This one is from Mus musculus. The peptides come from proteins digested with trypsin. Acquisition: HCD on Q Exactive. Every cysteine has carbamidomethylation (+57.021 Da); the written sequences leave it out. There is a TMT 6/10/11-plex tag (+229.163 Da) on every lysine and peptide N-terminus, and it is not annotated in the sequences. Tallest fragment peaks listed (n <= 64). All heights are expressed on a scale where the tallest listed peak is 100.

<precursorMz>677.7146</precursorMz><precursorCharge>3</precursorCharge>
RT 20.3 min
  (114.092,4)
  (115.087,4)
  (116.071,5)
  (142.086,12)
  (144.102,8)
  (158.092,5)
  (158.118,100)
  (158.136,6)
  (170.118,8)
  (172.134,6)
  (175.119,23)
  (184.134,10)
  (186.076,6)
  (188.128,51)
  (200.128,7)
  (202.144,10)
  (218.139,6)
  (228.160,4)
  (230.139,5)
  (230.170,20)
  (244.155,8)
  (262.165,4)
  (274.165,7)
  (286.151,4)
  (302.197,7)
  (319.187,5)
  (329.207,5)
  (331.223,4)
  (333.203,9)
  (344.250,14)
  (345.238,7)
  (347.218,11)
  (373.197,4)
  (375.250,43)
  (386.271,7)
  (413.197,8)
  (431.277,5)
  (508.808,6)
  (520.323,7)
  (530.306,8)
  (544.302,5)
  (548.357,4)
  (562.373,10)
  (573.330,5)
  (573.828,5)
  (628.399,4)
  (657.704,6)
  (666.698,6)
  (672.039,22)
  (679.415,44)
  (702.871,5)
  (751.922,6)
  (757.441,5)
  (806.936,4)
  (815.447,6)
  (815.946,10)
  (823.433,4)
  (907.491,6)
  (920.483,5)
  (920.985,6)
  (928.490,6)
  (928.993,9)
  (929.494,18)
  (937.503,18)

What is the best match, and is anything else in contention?
RLEEEEKEQVQR, secure, 99%

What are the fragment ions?
158.092 -> y1-NH3, 175.119 -> y1, 230.170 -> cleaved tag, 286.151 -> y2-NH3, 386.271 -> b1, 508.808 -> y6^2, 530.306 -> y4, 573.330 -> y7^2, 573.828 -> y7^2 13C, 628.399 -> b3, 672.039 -> p-NH3^3, 757.441 -> b4, 806.936 -> b9-NH3^2, 815.447 -> b9^2, 815.946 -> b9^2 13C, 823.433 -> y11^2

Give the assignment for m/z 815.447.
You are looking at b9^2 at m/z 815.447, which corresponds to the first 9 residues (RLEEEEKEQ), charge 2+.

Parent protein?
Kinesin-like protein KIF16B (Kif16b, B1AVY7), residues 749 to 760.

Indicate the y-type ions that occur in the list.
y1, y4, y6, y7 and y11.

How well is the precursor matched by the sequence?
Computed m/z 677.7127, giving +2.8 ppm error.